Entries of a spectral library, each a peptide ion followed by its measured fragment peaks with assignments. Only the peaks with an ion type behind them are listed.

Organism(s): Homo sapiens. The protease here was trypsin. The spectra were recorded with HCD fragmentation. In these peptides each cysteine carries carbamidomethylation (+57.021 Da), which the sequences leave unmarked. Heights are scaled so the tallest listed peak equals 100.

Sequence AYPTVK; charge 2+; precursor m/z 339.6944
136.076; 100 [Imm-Y]
207.112; 99 [a2]
444.282; 75 [y4]
246.181; 24 [y2]
129.102; 23 [y1-H2O]
147.113; 20 [y1]
222.644; 18 [y4(2+)]
181.097; 18 [int(PT-H2O)]
426.270; 17 [y4-H2O]
280.165; 15 [int(PTV-H2O)]
347.227; 14 [y3]
199.107; 11 [int(PT)]
130.086; 9 [y1-NH3]
298.176; 7 [int(PTV)]
171.113; 4 [int(PT-CO)]
Confidence: fairly high, 95%

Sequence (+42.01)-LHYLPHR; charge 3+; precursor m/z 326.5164
409.231; 100 [y3]
110.072; 92 [Imm-H]
274.818; 72 [y6(3+)]
293.161; 61 [b2]
175.119; 58 [y1]
312.178; 55 [y2]
301.130; 32 [int(HY)]
205.119; 30 [y3(2+)]
685.379; 29 [y5]
456.224; 29 [b3]
128.107; 26 [a1]
522.315; 25 [y4]
136.076; 24 [Imm-Y]
249.160; 23 [int(YL-CO)]
273.135; 22 [int(HY-CO)]
411.723; 14 [y6(2+)]
414.214; 12 [int(HYL)]
392.207; 12 [y3-NH3]
235.119; 12 [int(PH)]
295.149; 7 [y2-NH3]
428.228; 6 [a3]
158.093; 4 [y1-NH3]
277.154; 3 [int(YL)]
Confidence: high, 99%